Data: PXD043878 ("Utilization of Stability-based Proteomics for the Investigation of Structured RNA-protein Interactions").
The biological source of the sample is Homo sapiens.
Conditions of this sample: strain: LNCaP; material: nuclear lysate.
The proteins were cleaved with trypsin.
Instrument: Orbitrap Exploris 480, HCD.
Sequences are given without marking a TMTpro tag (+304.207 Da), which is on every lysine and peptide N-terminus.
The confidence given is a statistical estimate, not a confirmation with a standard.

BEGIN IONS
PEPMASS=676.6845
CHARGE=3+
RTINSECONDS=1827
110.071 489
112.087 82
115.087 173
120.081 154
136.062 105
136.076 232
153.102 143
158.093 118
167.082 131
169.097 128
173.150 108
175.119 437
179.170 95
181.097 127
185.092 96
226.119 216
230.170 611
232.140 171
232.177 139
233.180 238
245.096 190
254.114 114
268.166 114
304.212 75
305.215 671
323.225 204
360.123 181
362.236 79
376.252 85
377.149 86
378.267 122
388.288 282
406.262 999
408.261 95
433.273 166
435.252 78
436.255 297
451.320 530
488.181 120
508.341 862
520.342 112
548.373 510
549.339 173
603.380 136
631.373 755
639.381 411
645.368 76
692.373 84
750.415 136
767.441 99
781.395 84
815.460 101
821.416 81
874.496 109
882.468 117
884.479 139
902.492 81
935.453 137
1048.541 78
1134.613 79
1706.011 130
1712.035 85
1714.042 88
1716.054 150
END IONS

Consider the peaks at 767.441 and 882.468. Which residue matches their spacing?
The separation is 115.027, consistent with aspartate (D) at residue mass 115.027.

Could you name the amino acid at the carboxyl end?
Lysine (K)

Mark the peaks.
305.215 [intact tag], 360.123 [int. PM[Oxidation]D], 378.267 [a1+], 406.262 [b1+], 451.320 [y1+], 488.181 [int. PM[Oxidation]DQ], 508.341 [y2+], 603.380 [a3+], 631.373 [b3+], 639.381 [y3+], 750.415 [y4-NH3+], 767.441 [y4+], 815.460 [b5+], 874.496 [a6+], 882.468 [y5+], 884.479 [b6-H2O+], 902.492 [b6+]

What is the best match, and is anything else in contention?
TPQPSSPM[Oxidation]DQMGK [firm]

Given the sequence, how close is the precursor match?
Compared with the calculated m/z (676.6844), the error amounts to +0.2 ppm.

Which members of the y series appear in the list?
y1, y2, y3, y4 and y5.

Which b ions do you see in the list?
b1, b3, b5 and b6.

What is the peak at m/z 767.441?
Peak at m/z 767.441, assigned y4+: the last 4 residues (QMGK), charge 1+.